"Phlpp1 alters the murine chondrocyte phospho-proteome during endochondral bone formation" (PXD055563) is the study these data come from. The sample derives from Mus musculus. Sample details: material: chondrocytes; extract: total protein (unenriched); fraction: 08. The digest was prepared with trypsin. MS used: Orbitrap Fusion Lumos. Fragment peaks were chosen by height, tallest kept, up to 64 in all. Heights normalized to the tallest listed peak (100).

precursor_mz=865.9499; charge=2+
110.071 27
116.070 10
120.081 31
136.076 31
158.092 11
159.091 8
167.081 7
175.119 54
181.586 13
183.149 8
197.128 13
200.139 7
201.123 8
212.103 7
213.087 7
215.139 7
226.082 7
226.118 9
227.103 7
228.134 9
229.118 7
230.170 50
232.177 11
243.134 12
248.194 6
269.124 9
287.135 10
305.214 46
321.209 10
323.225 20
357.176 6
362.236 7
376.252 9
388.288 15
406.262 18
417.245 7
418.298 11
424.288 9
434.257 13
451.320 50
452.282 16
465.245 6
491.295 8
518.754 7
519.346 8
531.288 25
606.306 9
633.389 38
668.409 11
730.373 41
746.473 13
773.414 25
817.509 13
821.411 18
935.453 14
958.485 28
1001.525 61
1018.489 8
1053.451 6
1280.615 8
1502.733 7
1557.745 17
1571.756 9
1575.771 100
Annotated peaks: y1 +R at 175.119, y3 +LE at 417.245, y4 +N at 531.288, y6 +LE at 773.414, y8 +VE at 1001.525, b1 +(+304.21)-F at 452.282, b3 +YD at 730.373, b5 +VE at 958.485, y1-NH3 at 158.092, y2-NH3 at 287.135, a1 at 424.288, int(LEN) at 357.176, imm(F) at 120.081, imm(Y) at 136.076, tag ion at 305.214
Likeliest peptide: (+304.21)-FYDVELENLER
Match probability: 99%
Mods: a TMTpro tag on the N-terminus
Chemical formula: C72[13C]7H120N16[15N]2O25
Precursor error: +0.3 ppm
Intensity explained: 36%
Bond coverage: 6 of 10
Source protein: Serine/threonine-protein kinase 10 (Stk10, O55098)
Protein's organism: Mus musculus
Precursor neutral mass: 1729.885 Da